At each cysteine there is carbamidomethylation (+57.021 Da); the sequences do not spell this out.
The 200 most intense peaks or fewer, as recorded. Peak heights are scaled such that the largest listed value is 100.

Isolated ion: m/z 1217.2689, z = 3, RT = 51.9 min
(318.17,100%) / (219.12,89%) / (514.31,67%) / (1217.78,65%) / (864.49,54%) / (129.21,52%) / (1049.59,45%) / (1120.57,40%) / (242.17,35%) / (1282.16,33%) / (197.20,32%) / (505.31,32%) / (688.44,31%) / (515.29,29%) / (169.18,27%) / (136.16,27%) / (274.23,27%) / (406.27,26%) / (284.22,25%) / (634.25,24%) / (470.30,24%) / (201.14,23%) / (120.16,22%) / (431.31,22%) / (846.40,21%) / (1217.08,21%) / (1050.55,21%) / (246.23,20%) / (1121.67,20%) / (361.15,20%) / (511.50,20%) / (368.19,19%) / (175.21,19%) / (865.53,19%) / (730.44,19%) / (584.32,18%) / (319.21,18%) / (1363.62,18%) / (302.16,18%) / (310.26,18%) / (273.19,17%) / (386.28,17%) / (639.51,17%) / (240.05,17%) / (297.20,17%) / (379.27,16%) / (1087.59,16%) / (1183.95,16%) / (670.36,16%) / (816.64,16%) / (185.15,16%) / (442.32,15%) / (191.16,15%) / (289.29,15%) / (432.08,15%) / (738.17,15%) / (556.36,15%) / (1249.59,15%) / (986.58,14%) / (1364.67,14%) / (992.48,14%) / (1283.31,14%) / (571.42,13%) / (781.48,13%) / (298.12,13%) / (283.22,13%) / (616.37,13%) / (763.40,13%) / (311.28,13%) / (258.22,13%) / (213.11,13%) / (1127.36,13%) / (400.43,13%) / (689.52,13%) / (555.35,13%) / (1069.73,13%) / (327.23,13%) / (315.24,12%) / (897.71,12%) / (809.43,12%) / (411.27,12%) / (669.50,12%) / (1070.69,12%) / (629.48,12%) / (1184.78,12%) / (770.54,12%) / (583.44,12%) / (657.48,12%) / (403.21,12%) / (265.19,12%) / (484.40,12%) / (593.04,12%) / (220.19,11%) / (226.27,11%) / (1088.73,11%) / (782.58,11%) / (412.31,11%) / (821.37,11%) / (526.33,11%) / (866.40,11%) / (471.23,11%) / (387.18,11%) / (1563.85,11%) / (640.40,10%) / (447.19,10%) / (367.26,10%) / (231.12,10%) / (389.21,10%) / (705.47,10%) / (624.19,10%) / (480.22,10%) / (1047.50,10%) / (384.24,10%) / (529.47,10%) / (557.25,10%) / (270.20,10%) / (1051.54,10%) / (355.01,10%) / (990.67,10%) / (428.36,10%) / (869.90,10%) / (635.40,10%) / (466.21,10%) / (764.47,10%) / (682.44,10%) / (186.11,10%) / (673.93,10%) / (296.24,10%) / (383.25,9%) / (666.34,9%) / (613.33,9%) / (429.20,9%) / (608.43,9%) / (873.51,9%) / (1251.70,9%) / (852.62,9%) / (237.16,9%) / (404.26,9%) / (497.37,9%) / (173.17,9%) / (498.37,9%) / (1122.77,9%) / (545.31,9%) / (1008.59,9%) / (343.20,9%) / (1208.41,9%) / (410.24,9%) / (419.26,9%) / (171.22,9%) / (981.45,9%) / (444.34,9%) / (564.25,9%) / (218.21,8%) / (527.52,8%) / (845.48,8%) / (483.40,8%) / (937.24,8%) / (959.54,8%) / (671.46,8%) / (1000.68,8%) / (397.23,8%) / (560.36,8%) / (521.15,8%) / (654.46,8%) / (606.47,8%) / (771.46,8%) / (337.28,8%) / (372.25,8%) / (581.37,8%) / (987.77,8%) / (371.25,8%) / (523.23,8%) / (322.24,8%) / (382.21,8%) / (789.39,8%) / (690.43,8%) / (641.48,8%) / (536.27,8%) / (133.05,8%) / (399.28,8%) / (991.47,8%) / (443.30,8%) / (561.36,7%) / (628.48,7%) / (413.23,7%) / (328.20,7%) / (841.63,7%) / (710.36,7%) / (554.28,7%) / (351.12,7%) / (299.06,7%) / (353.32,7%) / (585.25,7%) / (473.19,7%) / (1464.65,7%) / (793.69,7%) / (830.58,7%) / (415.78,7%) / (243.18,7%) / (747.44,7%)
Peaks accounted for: 175.21 y1 +R; 246.23 y2 +A; 406.27 y3 +C; 505.31 y4 +V; 634.25 y5 +E; 763.40 y6 +E; 382.21 y6++; 864.49 y7 +T; 992.48 y8 +K; 1049.59 y9 +G; 1120.57 y10 +A; 1249.59 y11 +E; 1364.67 y12 +N(deam); 747.44 y13++ +E; 1047.50 y19++; 1282.16 y23++; 219.12 b2 +FA; 318.17 b3 +V; 431.31 b4 +L; 688.44 b6 +KE; 873.51 b8 +QG; 986.58 b9 +L; 1087.59 b10 +T; 389.21 y3-NH3; 846.40 y7-H2O; 201.14 b2-H2O; 191.16 a2; 120.16 Imm-F; 635.40 y5 M+1; 689.52 b6 M+1; 865.53 y7 M+1; 987.77 b9 M+1; 1050.55 y9 M+1; 1088.73 b10 M+1; 1121.67 y10 M+1
Leading candidate: FAVLKEQGLTPVLCIGETEAEN(deam)EAGKTEEVCAR
Assignment confidence: moderate
Could also be: FAVLKEQGLTPVLCIGETEAENEAGKTEEVCAR selected as M+1 (very weak)
Organism: Escherichia coli

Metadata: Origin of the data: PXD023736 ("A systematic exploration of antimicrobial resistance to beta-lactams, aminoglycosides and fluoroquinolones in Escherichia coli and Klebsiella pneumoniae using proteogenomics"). The sample was obtained from Escherichia coli. Conditions of this sample: material: cell pellet; medium: Mueller-Hinton II broth; time: overnight culture. The digest was prepared with trypsin. Fragmentation was carried out by HCD, with Orbitrap Fusion Lumos as the instrument. The fragment scans are low resolution (about ±0.5 m/z).